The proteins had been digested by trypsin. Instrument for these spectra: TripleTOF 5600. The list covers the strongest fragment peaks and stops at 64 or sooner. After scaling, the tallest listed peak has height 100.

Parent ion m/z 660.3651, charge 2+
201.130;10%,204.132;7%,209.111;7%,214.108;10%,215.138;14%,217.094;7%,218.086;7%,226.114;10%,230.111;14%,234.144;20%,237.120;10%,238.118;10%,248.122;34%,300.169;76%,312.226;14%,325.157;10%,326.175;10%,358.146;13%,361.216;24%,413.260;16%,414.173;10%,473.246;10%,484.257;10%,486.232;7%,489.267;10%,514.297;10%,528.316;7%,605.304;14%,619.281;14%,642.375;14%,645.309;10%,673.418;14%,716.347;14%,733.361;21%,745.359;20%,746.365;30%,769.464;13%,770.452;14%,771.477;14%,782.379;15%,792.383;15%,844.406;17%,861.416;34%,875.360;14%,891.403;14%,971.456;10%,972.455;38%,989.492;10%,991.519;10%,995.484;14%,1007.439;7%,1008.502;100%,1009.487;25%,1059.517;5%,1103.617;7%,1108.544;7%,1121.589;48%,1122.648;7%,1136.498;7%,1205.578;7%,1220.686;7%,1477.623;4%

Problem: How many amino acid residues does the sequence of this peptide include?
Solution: Its length is 11 residues.

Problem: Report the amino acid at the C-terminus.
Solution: Lysine, K.

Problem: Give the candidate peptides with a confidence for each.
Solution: VVIFQQELESK
Assignment confidence: very strong, 99%
Alternative assignments: none in contention

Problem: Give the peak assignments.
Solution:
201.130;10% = ?,204.132;7% = ?,209.111;7% = ?,214.108;10% = ?,215.138;14% = ?,217.094;7% = ?,218.086;7% = ?,226.114;10% = ?,230.111;14% = ?,234.144;20% = y2,237.120;10% = ?,238.118;10% = ?,248.122;34% = ?,300.169;76% = ?,312.226;14% = b3,325.157;10% = ?,326.175;10% = ?,358.146;13% = ?,361.216;24% = ?,413.260;16% = ?,414.173;10% = ?,473.246;10% = ?,484.257;10% = ?,486.232;7% = ?,489.267;10% = ?,514.297;10% = ?,528.316;7% = ?,605.304;14% = y5,619.281;14% = ?,642.375;14% = ?,645.309;10% = ?,673.418;14% = ?,716.347;14% = y6-NH3,733.361;21% = y6,745.359;20% = ?,746.365;30% = ?,769.464;13% = ?,770.452;14% = ?,771.477;14% = ?,782.379;15% = ?,792.383;15% = ?,844.406;17% = y7-NH3,861.416;34% = y7,875.360;14% = ?,891.403;14% = ?,971.456;10% = ?,972.455;38% = ?,989.492;10% = ?,991.519;10% = ?,995.484;14% = ?,1007.439;7% = ?,1008.502;100% = y8,1009.487;25% = ?,1059.517;5% = ?,1103.617;7% = ?,1108.544;7% = ?,1121.589;48% = y9,1122.648;7% = ?,1136.498;7% = ?,1205.578;7% = ?,1220.686;7% = ?,1477.623;4% = ?

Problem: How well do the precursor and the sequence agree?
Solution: The theoretical m/z is 660.3639, which gives an error of +1.8 ppm.

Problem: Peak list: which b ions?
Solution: b3.

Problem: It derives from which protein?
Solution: Serine/threonine-protein phosphatase 2A 55 kDa regulatory subunit B (GSONMT00064943001, A0A060VWP7), residues 53 to 63; number of other genes with the same peptide: 2.

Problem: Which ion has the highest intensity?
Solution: The ion y8 gives the peak at m/z 1008.502; it corresponds to the last 8 residues (FQQELESK), charge 1+.